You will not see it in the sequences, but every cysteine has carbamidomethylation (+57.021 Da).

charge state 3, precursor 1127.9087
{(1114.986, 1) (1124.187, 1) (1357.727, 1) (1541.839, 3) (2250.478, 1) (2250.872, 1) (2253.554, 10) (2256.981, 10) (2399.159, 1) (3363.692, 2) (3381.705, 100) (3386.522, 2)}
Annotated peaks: 3381.71 is parent
Proposed peptides:
1. FHVDISLTQFIQEYSHLQPGDHLTDVTLK 60%
2. another sequence or form 40%
Precursor neutral mass: 3380.704 Da

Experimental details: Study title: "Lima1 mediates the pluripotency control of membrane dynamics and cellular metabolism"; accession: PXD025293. The sample was obtained from Mus musculus. Sample details: treatment: proximity-dependent biotinylation of Lima1 interactors; extract: anti-biotin antibody enrichment of biotinylated peptides. Proteins were digested with trypsin. Acquisition was done on timsTOF Pro. Charge deconvolution was applied to those fragments whose charge was readable.